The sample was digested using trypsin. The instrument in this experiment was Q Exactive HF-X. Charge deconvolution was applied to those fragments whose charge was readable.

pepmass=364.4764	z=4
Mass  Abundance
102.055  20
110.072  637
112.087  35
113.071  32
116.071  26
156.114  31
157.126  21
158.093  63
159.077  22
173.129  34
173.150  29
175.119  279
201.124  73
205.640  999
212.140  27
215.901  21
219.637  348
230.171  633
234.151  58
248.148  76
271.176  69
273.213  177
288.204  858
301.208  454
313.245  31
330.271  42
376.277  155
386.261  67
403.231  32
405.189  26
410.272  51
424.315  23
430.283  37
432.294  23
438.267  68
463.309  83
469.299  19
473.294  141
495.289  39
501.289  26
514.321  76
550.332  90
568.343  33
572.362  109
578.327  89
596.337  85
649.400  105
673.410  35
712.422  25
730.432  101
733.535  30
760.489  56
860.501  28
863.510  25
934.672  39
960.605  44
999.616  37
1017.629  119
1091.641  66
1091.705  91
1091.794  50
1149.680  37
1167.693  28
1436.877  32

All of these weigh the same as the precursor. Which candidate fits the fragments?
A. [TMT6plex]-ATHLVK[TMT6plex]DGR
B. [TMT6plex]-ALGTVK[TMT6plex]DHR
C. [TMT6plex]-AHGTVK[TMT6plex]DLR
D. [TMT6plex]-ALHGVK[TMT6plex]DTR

[TMT6plex]-AHGTVK[TMT6plex]DLR, listed as C.

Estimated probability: 99%
Annotated peaks: 110.072 H immonium; 112.087 R-NH3 immonium; 158.093 y1-NH3; 159.077 internal GT; 173.129 internal TV-CO; 175.119 y1; 201.124 internal TV; 219.637 b2 2+; 230.171 tag ion; 248.148 b3 2+; 271.176 y2-NH3; 273.213 a1; 288.204 y2; 301.208 b1; 403.231 y3; 410.272 a2; 430.283 y5 2+; 438.267 b2; 473.294 internal K[TMT6plex]D; 495.289 b3; 568.343 a4; 572.362 internal VK[TMT6plex]D; 578.327 b4-H2O; 596.337 b4; 673.410 internal TVK[TMT6plex]D; 760.489 y4; 960.605 y6; 999.616 y7-H2O; 1017.629 y7; 1149.680 b7-H2O; 1167.693 b7